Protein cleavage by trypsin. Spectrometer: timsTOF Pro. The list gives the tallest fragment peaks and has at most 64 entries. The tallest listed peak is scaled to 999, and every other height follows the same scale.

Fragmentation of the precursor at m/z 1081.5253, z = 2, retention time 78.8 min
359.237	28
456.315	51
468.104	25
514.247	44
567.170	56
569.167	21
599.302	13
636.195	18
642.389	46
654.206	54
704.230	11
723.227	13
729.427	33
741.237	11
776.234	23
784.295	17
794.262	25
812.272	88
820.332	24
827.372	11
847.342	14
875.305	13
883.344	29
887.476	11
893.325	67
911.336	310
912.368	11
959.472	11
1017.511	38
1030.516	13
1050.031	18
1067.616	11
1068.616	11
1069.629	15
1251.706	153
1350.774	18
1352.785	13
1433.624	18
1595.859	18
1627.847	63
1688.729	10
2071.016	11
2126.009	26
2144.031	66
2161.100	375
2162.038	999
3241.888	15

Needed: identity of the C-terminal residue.
Lysine (K).

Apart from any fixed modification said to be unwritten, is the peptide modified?
Yes. Reportable: carbamidomethylation on C1, oxidation on M2 and carbamidomethylation on C3.

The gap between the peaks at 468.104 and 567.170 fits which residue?
Measured gap 99.066 versus residue mass 99.068: a match to valine (V).

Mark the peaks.
456.32 y4, 642.39 y5, 729.43 y6, 1067.62 y9, 1251.71 y11, 1350.77 y12, 1595.86 y15, 468.10 b3, 567.17 b4, 654.21 b5, 741.24 b6, 812.27 b7, 911.34 b8, 1433.62 b13, 636.20 b5-H2O, 723.23 b6-H2O, 794.26 b7-H2O, 847.34 b8-CH4SO, 893.33 b8-H2O, 1688.73 b15-H2O, 883.34 a8, 2162.04 parent, 1068.62 y9 isotope

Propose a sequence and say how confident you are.
C[+57.0215]M[+15.9949]C[+57.0215]VSSAVPSPQISWPVLK (confident)